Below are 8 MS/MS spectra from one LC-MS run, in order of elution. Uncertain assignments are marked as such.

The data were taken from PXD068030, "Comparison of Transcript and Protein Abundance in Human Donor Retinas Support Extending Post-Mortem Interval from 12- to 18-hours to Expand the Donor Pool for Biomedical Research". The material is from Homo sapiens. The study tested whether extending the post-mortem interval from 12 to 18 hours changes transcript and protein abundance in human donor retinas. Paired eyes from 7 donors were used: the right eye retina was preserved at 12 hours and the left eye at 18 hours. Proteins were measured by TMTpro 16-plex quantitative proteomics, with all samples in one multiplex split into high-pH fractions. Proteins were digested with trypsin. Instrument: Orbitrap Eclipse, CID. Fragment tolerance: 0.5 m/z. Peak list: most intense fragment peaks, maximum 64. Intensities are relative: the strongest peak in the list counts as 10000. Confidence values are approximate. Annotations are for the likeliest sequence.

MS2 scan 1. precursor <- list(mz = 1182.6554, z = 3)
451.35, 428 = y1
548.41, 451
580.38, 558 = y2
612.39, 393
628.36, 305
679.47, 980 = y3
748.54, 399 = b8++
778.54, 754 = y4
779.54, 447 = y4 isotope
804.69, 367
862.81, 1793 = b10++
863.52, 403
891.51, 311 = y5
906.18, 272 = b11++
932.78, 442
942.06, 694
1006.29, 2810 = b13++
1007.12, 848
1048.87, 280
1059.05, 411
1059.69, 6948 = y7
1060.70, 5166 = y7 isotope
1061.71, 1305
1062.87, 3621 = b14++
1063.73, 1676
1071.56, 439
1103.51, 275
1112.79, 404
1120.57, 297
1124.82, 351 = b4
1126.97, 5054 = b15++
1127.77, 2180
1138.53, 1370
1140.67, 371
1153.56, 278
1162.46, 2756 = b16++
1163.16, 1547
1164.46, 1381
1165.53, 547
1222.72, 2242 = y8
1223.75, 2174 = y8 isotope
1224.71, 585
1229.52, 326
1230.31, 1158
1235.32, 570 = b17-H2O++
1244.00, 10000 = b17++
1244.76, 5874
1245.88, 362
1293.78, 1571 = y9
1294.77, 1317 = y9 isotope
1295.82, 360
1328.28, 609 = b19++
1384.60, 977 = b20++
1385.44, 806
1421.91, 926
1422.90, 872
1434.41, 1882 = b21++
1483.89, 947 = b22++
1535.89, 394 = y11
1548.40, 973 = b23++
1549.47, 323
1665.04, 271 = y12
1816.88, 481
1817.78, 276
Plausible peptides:
  (+304.21)-K(+304.21)EEENASVIDSAELQ(+0.98)AYPALVVEK(+304.21) [0.50]
  (+304.21)-K(+304.21)EEEN(+0.98)ASVIDSAELQAYPALVVEK(+304.21) [0.30]
Positional isomers that this scan does not fully resolve.

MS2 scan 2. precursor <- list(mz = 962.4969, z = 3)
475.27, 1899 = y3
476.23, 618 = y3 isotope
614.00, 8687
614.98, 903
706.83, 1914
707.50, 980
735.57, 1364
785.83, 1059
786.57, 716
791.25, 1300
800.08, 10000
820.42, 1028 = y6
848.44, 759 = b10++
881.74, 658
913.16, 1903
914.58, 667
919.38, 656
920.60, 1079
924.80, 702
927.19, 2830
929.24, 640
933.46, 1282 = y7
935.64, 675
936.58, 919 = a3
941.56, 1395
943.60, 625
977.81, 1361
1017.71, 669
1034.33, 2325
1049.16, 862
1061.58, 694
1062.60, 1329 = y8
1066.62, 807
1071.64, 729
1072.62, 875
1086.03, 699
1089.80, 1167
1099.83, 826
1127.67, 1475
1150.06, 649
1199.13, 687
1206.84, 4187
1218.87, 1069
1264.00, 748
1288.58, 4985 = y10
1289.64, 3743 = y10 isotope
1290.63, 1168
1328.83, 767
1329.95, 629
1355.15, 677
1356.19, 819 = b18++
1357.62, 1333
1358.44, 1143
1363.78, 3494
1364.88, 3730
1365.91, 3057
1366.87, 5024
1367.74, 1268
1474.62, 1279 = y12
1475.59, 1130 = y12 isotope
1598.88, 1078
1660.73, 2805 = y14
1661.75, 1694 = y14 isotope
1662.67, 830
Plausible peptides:
  (+304.21)-K(+304.21)LNFNGEGEPEELMVDNWR [0.99]
Precursor mass error: +0.5 ppm; Backbone bonds with an ion: 9 of 18; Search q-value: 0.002; Order not shown by the fragments: K1-N5, G6-E7, G8-E9, M14-D16, N17-W18

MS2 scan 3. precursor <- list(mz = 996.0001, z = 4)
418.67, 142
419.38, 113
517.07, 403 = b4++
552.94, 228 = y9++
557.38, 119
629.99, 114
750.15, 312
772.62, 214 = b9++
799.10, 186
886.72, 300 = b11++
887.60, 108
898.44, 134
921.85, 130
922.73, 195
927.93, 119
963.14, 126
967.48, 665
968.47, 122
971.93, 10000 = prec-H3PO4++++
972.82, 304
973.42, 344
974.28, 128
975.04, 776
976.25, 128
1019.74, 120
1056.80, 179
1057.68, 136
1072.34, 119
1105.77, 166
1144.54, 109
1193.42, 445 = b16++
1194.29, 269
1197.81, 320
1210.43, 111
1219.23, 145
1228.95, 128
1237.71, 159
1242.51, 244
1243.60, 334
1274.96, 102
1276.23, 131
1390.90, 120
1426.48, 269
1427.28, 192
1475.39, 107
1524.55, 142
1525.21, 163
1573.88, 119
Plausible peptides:
  (+304.21)-K(+304.21)VPVPEGLDLDAWINEPLS(+79.97)DSESEDERPR [0.45]
  (+304.21)-K(+304.21)VPVPEGLDLDAWINEPLSDSES(+79.97)EDERPR [0.35]
  (+304.21)-K(+304.21)VPVPEGLDLDAWINEPLSDS(+79.97)ESEDERPR [0.15]
Positional isomers that this scan does not fully resolve.

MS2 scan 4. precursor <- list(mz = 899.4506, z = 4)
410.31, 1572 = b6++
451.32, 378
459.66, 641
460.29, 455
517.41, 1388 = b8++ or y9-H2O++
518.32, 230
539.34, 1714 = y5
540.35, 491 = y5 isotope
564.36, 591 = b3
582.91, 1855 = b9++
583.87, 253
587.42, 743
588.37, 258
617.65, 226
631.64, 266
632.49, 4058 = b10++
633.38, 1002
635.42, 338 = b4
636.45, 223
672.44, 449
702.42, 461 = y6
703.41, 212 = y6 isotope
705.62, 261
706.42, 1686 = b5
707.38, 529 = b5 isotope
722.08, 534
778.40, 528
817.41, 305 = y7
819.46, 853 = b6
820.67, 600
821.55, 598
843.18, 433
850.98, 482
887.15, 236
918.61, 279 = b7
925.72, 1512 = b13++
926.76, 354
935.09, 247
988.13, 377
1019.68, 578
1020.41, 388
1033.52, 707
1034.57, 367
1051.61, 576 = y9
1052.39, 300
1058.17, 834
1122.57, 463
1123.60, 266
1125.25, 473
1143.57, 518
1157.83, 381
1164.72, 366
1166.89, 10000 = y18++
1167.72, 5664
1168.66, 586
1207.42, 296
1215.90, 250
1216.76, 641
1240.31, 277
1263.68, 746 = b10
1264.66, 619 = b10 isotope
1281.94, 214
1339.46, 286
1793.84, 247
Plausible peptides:
  (+304.21)-SGDAAIVDMVPGK(+304.21)PMC(+47.98)VESFSDYPPLGR [0.35]

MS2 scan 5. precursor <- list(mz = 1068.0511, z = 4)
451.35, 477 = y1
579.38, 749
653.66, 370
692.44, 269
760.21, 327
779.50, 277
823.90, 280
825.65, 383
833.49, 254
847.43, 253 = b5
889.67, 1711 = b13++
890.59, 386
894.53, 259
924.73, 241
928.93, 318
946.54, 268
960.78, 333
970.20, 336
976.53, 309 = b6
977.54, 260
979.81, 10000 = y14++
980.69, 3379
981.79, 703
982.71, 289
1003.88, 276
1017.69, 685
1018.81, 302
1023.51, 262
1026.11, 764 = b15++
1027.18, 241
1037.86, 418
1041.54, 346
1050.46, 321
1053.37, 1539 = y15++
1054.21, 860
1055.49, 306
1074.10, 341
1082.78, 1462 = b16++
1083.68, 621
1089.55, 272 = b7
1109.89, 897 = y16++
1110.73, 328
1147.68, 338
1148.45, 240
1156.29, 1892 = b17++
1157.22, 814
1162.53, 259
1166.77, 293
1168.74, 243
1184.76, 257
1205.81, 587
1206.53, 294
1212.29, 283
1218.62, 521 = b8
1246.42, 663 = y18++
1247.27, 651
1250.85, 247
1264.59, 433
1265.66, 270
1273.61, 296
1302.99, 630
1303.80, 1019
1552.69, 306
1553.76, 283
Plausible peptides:
  (+304.21)-DGQEIELEC(+57.02)GTQLC(+57.02)LLFPPDESIDLYQVIHK(+304.21) as its M+1 isotope [0.85]
Backbone bonds with an ion: 9 of 30; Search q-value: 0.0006; Order not shown by the fragments: D1-I5, C9-L13, C14-L15, P18-H30

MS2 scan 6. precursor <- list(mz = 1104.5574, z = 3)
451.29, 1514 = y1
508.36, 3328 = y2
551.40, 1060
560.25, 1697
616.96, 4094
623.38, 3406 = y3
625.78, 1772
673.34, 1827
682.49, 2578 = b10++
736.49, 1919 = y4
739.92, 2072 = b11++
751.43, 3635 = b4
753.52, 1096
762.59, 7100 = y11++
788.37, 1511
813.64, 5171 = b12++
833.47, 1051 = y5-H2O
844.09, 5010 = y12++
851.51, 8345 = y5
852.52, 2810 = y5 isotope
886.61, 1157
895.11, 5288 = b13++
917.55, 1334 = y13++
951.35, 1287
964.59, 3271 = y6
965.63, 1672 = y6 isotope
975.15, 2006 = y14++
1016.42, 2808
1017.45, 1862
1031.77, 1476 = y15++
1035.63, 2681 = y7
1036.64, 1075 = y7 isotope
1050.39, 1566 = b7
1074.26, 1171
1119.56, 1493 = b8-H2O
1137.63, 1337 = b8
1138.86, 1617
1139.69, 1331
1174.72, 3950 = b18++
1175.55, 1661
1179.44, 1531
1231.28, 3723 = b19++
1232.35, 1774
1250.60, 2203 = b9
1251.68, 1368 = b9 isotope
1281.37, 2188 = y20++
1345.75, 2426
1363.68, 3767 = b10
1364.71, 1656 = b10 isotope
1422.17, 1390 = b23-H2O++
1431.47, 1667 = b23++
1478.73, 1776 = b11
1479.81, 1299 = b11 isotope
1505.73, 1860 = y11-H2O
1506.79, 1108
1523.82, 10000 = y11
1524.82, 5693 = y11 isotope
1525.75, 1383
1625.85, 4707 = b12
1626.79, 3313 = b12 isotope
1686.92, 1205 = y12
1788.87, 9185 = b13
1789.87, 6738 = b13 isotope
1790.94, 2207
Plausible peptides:
  (+304.21)-LMSDPDSSIIDFYPEDFAIDLN(+0.98)GK(+304.21) [0.98]
Precursor mass error: +1.6 ppm; Backbone bonds with an ion: 15 of 23; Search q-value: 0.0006; Order not shown by the fragments: L1-D4, P5-S7, P14-F17

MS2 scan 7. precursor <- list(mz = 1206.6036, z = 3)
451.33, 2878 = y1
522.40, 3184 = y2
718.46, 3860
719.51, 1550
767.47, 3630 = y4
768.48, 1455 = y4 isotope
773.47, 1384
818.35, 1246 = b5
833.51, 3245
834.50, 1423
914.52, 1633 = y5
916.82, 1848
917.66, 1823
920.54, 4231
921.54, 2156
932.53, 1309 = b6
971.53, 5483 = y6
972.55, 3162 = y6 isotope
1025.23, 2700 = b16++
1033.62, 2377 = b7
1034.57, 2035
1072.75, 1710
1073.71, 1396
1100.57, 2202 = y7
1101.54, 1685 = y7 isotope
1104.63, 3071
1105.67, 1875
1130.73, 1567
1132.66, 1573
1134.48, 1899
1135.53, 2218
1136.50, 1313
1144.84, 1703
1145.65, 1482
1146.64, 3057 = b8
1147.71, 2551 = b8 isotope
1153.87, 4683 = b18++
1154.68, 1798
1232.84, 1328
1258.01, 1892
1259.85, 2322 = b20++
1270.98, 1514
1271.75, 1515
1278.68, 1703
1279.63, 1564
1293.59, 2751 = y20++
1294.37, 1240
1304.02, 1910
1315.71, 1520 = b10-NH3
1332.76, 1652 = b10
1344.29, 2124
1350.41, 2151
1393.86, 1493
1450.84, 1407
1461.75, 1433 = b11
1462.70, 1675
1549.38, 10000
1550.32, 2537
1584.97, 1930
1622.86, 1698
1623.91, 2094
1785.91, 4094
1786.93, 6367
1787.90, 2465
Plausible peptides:
  (+304.21)-LDLN(+0.98)GNTLGEEGC(+57.02)EQLQEVLEGFNMAK(+304.21) [0.75]
  (+304.21)-LDLNGN(+0.98)TLGEEGC(+57.02)EQLQEVLEGFNMAK(+304.21) [0.05]
Positional isomers that this scan does not fully resolve.

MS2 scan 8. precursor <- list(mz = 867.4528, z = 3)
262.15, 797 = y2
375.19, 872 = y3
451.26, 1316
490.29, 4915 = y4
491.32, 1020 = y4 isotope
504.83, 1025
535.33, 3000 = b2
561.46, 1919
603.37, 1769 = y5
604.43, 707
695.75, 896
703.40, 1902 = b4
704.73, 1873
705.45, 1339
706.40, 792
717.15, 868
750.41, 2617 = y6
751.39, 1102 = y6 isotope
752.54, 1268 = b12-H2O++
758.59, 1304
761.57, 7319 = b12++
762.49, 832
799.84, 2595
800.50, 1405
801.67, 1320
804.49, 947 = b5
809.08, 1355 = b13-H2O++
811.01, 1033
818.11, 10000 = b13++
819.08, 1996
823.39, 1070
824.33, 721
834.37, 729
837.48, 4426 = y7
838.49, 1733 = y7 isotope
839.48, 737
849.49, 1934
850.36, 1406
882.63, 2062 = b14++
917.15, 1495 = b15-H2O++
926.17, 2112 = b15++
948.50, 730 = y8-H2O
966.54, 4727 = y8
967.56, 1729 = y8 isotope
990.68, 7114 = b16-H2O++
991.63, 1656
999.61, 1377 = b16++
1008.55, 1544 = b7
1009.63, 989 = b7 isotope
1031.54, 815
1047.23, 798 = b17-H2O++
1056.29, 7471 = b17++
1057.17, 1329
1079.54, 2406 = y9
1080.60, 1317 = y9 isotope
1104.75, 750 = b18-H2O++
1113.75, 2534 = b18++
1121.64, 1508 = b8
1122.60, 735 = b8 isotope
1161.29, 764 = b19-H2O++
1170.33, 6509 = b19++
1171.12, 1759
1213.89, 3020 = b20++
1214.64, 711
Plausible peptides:
  (+304.21)-TEPATGFIDGDLIESFLDISR [0.99]
Precursor mass error: +0.9 ppm; Backbone bonds with an ion: 14 of 20; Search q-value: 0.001; Order not shown by the fragments: T1-E2, P3-A4, G6-F7, D9-L12